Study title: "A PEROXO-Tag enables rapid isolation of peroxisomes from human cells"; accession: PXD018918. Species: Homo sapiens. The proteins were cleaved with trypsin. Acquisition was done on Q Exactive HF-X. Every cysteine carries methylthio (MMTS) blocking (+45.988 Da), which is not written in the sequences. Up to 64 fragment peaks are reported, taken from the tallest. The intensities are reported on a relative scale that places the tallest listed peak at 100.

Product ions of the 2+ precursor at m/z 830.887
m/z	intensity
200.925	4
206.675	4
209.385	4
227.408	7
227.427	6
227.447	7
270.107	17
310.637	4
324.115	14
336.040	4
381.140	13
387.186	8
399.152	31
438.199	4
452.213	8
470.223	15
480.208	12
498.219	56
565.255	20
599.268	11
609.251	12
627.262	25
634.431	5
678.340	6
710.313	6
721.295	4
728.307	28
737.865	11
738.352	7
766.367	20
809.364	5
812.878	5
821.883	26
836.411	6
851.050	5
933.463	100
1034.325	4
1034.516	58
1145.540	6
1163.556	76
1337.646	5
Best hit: (ac)-SGPDVETPSAIQICR - very strong
Monoisotopic mass: 1659.7596 Da; Bonds covered: 10 of 14; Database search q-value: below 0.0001; Order taken from the database: P3-D4, S9-A10, Q12-I13, C14-R15
Peak labels: 324.115 -> y_2 | 565.255 -> y_4 | 678.340 -> y_5 | 836.411 -> y_7 | 933.463 -> y_8 | 1034.516 -> y_9 | 1163.556 -> y_10 | 737.865 -> y_13^2+ | 766.367 -> y_14^2+ | 399.152 -> b_4 | 498.219 -> b_5 | 627.262 -> b_6 | 728.307 -> b_7 | 1337.646 -> b_13 | 1145.540 -> y_10-H2O | 381.140 -> b_4-H2O | 480.208 -> b_5-H2O | 609.251 -> b_6-H2O | 470.223 -> a_5 | 599.268 -> a_6 | 821.883 -> prec-H2O^2+ | 270.107 -> GPD internal